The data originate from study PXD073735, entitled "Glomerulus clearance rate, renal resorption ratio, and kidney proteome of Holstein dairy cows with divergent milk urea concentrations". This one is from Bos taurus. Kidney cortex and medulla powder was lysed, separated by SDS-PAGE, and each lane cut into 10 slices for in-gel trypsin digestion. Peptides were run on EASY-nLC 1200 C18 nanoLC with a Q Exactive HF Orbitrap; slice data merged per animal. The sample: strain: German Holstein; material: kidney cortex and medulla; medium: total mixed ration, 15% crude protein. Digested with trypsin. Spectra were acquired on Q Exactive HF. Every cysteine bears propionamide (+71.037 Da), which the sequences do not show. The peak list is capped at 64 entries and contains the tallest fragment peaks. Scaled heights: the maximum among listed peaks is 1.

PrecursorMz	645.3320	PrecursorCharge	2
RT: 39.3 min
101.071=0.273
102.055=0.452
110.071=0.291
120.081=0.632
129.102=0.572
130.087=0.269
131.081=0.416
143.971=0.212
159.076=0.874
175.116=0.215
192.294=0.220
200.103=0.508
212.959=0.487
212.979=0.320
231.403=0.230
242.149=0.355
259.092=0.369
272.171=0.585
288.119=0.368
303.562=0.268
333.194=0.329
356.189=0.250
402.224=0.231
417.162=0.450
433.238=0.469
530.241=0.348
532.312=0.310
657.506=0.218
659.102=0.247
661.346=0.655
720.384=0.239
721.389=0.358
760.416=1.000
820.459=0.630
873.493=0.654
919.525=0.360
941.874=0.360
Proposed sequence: SAEELVEVSQAK (confidence 0.99)
Formula: C54H92N14O22
Matched intensity: 47%
Cleavages seen: 7 of 11
From protein: Pseudouridine 5'-phosphatase (PUDP, A0AAA9TKF0)
Residues: 73-84
Taxon: Bos taurus
Neutral mass: 1288.649 Da
Order not shown by the fragments: S1-A2, S9-K12
Ion assignments: immonium Q (101.071), immonium E (102.055), y1-18 (129.102), y1-17 (130.087), a2 (131.081), b2 (159.076), b3 (288.119), b4 (417.162), y4 (433.238), b5 (530.241), y5 (532.312), y6 (661.346), y7 (760.416), y8 (873.493)